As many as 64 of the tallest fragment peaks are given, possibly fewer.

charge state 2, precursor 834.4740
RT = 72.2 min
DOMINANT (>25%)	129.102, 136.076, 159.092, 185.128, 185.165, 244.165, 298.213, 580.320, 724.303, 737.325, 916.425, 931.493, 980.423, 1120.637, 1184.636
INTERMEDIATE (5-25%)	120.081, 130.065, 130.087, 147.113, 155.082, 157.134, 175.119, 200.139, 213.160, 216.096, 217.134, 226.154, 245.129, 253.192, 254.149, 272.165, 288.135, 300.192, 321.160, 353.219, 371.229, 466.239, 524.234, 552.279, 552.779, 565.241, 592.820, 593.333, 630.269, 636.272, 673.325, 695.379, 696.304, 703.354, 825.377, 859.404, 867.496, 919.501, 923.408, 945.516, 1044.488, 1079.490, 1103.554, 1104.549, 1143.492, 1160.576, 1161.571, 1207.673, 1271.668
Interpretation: IAIVSPGVPM[+15.9949]EIALNK
Match probability: 90%
PTMs: oxidation on M10
Formula: C75H130N18O22S
Calculated mass: 1666.9328 Da
Precursor mass error: +0.4 ppm
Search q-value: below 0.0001
Neutral mass: 1666.933 Da
Order taken from the database: I1-A2, P6-V8, P9-N15
Peak annotations:
y1 147.113
y8 931.493
y11 1184.636
y11^2 592.820
y12 1271.668
b2 185.128
b3 298.213
y1-H2O 129.102
y1-NH3 130.087
y8-CH4SO 867.496
y11-CH4SO 1120.637
y12-CH4SO 1207.673
a2 157.134
int. PGV 254.149
int. IVS 300.192
int. AIVS 371.229
Likely interfering peptide: LVDSPC[+57.0215]C[+57.0215]IVTSQYGWTANM[+15.9949]ER (3+, m/z 835.04): y1 175.119, b2 213.160, y4 565.241, y6 737.325, y7 923.408, y8 980.423, b9 1044.488, y9 1143.492

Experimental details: Taxonomy: Nasonia vitripennis. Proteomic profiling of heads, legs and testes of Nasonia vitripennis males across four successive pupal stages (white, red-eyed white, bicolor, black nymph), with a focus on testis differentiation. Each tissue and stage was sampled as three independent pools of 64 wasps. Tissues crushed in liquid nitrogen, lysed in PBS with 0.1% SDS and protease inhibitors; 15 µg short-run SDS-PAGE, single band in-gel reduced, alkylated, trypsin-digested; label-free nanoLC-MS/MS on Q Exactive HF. Digested with trypsin. The instrument in this experiment was Q Exactive HF.